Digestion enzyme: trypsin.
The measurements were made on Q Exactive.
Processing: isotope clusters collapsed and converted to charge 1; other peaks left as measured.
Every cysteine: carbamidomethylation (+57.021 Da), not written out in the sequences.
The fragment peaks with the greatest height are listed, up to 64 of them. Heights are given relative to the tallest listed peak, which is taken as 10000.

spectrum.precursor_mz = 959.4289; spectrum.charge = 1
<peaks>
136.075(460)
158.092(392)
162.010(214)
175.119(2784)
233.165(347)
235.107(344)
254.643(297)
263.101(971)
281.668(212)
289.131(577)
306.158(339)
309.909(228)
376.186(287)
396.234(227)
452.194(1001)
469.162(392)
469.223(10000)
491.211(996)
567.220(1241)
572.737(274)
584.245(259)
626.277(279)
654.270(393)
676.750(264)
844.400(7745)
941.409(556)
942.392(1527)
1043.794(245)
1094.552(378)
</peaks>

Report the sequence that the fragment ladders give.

With a charge of 1+, the precursor at m/z 959.4289 amounts to 958.422 Da as a neutral molecule.

y fragments, read from the C-terminus, starting with one water and one proton (19.018):
y1 175.119: +156.101 = R
y2 306.158: +131.039 = M
y3 469.223: +163.065 = Y
y4 584.245: +115.022 = D
y6 844.400: +260.155 = a gap that could be F + L/I
Between the last y ion and the whole peptide (MH+): 115.03 = D

b series, read from the N-terminus, starting from a proton (1.007):
b2 263.101: +262.094 = a gap that could be D + F, or M + M
b3 376.186: +113.085 = L/I
b4 491.211: +115.025 = D
b5 654.270: +163.059 = Y
Gap from the last b ion to MH+ - H2O: 287.15 = a gap that could be M + R

Given the precursor mass, the b ion at 263.101 and the y ion at 844.400 break bonds that are 147.06 apart: F

The peptide that matches is DFIDYMR, with a calculated mass of 958.422 Da. The steps do not tell L from I, so the letters chosen there are not shown by the ladders.

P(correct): 99%
Fragment ions: 469.223 y(3) | 844.400 y(6) | 175.119 y(1) | 942.392 precursor-NH3 | 567.220 y(4)-NH3 | 491.211 b(4) | 263.101 b(2) | 941.409 precursor-H2O | 136.075 imm. Y | 654.270 b(5) | 235.107 a(2) | 306.158 y(2) | 376.186 b(3) | 626.277 a(5) | 584.245 y(4)